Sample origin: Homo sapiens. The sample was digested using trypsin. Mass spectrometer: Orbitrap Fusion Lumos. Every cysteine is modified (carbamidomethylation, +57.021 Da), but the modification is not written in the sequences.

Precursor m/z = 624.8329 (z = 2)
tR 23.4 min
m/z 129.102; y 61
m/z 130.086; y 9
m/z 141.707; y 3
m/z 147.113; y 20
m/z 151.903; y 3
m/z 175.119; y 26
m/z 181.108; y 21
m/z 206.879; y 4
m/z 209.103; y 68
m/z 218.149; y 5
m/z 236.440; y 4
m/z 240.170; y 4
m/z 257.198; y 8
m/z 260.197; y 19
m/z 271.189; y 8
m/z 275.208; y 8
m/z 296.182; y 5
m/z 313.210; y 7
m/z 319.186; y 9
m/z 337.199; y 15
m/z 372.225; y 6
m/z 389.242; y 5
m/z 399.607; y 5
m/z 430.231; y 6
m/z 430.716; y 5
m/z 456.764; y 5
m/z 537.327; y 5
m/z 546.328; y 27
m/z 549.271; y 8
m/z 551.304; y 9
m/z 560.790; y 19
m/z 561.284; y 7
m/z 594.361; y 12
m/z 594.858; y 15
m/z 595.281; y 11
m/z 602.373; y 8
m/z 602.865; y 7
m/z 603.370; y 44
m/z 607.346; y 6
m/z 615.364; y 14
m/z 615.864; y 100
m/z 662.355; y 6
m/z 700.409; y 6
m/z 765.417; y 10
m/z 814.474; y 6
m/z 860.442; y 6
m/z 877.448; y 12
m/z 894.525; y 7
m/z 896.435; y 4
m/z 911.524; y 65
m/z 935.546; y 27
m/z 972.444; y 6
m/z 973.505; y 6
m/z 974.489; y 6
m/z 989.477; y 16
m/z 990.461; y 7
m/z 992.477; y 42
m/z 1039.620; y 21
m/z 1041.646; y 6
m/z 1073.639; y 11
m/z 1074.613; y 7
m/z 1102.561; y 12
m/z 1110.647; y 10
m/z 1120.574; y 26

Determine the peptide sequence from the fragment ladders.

The neutral mass calculated from the precursor m/z 624.8329 and charge 2+ is 1247.651 Da.

The y series is read from the C-terminus and starts from water plus a proton (19.018):
y1 147.113: +128.095 = K
y2 260.197: +113.084 = L/I
y3 389.242: +129.045 = E
y4 549.271: +160.029 = C(+57.02)
y5 662.355: +113.084 = L/I
y7 877.448: +215.093 = a gap (could be N + T, or Q + S, in either order)
y8 992.477: +115.029 = D
y9 1120.574: +128.097 = K
Difference between MH+ and the last y ion: 128.08 = K

b series read N-terminus first; origin at a proton (1.007):
b2 257.198: +256.191 = perhaps K + K
b3 372.225: +115.027 = D
b? 700.409: +328.184 = residues not identified by this step
b? 860.442: +160.033 = C(+57.02)
b? 989.477: +129.035 = E
b? 1102.561: +113.084 = L/I
Mass difference, last b ion to MH+ minus H2O: 128.09 = K

That gives KKD(215.093 Da)LCELK; these steps do not settle the rest. L = Leu or Ile.

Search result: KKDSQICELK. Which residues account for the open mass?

- SQ: calculated 215.091, observed 215.093
Peptide mass: 1247.654 Da (calculated).

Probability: 99%
Identified fragments: y1-H2O (129.102); y1-NH3 (130.086); y1 (147.113); b2-NH3 (240.170); b2 (257.198); y2 (260.197); b3 (372.225); y3 (389.242); b7^2 (430.716); y4 (549.271); y9^2 (560.790); y5 (662.355); b6 (700.409); b7 (860.442); y7 (877.448); b8-NH3 (972.444); b8 (989.477); y8 (992.477); b9 (1102.561); y9 (1120.574)